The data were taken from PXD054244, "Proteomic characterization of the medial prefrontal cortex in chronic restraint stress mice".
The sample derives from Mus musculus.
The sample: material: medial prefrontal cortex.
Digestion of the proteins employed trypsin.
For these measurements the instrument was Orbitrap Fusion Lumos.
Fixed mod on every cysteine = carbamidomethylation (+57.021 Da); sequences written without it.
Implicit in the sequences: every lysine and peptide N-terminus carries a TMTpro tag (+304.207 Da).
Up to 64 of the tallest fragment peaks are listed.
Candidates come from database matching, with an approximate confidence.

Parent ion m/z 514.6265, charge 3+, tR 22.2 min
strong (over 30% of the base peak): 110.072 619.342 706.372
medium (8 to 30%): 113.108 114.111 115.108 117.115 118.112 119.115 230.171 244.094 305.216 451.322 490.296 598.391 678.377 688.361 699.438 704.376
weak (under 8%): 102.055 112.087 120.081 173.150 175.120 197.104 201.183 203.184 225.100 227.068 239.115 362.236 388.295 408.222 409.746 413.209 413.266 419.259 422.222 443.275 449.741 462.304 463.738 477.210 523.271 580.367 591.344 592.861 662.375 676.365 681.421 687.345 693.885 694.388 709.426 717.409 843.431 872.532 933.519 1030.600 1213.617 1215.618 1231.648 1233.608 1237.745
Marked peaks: 451.322 is y1 +K, 598.391 is y2 +F, 699.438 is y3 +T, 362.236 is b1 +G, 419.259 is b2 +G, 490.296 is b3 +A, 619.342 is b4 +E, 706.372 is b5 +S, 843.431 is b6 +H, 422.222 is b6^2+, 409.746 is y4-H2O^2+, 688.361 is b5-H2O, 463.738 is b7-H2O^2+, 462.304 is a3, 591.344 is a4, 678.377 is a5, 197.104 is internal SH-CO, 225.100 is internal SH, 239.115 is internal HT, 102.055 is imm(E), 110.072 is imm(H), 120.081 is imm(F), 305.216 is cleaved tag
Top candidate: GGAESHTFK 99%
Molecular formula: C56[13C]14H110N14[15N]4O20 | Mass error: +5.3 ppm | Cleavages seen: 8 of 8 | Neutral mass: 1540.858 Da | Stretches of unproven order: none